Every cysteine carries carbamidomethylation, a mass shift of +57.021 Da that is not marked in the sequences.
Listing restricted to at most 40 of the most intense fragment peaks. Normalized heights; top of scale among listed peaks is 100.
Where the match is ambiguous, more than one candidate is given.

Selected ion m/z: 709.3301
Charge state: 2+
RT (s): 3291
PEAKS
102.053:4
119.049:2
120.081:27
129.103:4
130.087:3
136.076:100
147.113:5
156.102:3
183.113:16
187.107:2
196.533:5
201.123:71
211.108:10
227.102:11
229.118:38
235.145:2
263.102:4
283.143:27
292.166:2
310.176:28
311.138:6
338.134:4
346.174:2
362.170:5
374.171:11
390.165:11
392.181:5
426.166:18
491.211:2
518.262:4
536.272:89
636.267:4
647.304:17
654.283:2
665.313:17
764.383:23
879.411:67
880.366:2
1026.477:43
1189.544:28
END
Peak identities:
- y1, 147.113
- y2, 310.176
- y4, 536.272
- y5, 665.313
- y6, 764.383
- y7, 879.411
- y8, 1026.477
- y9, 1189.544
- b2, 229.118
- b3, 392.181
- b5, 654.283
- y1-H2O, 129.103
- y1-NH3, 130.087
- y2-H2O, 292.166
- y4-H2O, 518.262
- y5-H2O, 647.304
- b2-H2O, 211.108
- b3-H2O, 374.171
- b5-H2O, 636.267
- a1, 102.053
- a2, 201.123
- internal-EP, 227.102
- internal-FD, 263.102
- internal-YF-CO, 283.143
- internal-YF, 311.138
- internal-FDV, 362.170
- internal-PEY, 390.165
- internal-YFD, 426.166
- internal-FDVE, 491.211
- imm F, 120.081
- imm Y, 136.076
Proposed peptide: EVYFDVEPEYK, confident
Precursor mass error: +0.5 ppm; Intensity explained: 95%; Bonds covered: 8 of 10; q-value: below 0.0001; Protein match: Glutathione S-transferase omega-like 2 (SMACR_01776, A0A8S9A670); Location: 197-207; Organism: Sordaria macrospora; Neutral mass: 1416.646 Da; Order not fixed by the main ion series: E1-V2, P8-E9

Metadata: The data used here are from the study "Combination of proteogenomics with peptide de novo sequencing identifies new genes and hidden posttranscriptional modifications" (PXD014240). Sample origin: Sordaria macrospora. The sample: strain: R19027 (wild type); genotype: wild type; genome: PRJNA391581; material: mycelium; time: 7 days; medium: BMM liquid medium; method: trypsin digestion, pH 8. Proteolysis: trypsin.